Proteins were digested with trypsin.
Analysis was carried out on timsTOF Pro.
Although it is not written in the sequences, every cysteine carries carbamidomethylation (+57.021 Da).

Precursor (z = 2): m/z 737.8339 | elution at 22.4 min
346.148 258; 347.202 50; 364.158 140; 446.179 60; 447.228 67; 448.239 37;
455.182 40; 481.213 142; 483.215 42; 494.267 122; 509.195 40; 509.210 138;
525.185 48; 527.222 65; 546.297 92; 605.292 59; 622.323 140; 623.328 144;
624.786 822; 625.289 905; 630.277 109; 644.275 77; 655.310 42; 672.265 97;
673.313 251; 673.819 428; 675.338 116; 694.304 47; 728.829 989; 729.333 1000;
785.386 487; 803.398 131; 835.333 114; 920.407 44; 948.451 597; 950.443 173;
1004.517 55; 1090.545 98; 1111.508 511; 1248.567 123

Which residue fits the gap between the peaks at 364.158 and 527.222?
Gap: 163.064 | Match: tyrosine (Y) | Residue mass: 163.063

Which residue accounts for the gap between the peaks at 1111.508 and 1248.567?
Peak-to-peak difference 137.059; matches histidine (H), residue mass 137.059.

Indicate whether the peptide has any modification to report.
Modifications to report: none.

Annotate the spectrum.
b3-H2O 346.148
y3 347.202
b3 364.158
y4 494.267
b4-H2O 509.210
b4 527.222
y5-NH3 605.292
y5 622.323
y9++ 624.786
y9++ 13C 625.289
b5-H2O 672.265
y10++ 673.313
precursor-H2O++ 728.829
precursor-H2O++ 13C 729.333
y6 785.386
b6-H2O 835.333
y7 948.451
y8 1111.508
y9 1248.567

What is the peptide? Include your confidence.
#1 EPHYYYQFTAR | confident